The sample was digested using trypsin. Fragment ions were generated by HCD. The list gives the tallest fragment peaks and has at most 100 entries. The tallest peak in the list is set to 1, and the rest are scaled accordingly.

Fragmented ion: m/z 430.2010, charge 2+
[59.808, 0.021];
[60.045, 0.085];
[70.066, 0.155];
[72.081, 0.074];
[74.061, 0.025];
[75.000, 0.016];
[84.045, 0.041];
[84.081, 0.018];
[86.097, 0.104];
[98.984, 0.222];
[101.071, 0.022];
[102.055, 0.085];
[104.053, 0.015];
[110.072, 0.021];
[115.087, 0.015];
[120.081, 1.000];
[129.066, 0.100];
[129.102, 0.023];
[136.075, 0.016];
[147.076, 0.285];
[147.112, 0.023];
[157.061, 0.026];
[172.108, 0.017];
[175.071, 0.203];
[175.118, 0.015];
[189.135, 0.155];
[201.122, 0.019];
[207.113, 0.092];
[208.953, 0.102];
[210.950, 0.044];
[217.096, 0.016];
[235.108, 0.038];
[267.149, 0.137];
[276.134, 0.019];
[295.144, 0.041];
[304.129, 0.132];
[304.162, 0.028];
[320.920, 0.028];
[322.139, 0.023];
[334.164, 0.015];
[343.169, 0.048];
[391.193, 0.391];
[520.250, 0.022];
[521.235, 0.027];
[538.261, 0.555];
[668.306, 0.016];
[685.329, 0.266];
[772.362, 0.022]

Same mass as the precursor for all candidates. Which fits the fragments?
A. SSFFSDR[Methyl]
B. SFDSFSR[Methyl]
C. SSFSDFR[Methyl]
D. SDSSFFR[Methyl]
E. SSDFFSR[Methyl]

Answer: A, SSFFSDR[Methyl]. Matching b and y ions: 9 for A, 3 for B, 7 for C, 2 for D and 5 for E.

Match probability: 99%
Marked peaks:
60.045 → a1
120.081 → imm. F
147.076 → a2
157.061 → b2-H2O
172.108 → y1-NH3
175.071 → b2
189.135 → y1
207.113 → int(SF-CO)
217.096 → int(SF-H2O)
235.108 → int(SF)
267.149 → int(FF-CO)
295.144 → int(FF)
304.129 → b3-H2O
304.162 → y2
322.139 → b3
334.164 → y5-H2O^2
343.169 → y5^2
391.193 → y3
520.250 → y4-H2O
521.235 → y4-NH3
538.261 → y4
668.306 → y5-NH3
685.329 → y5
772.362 → y6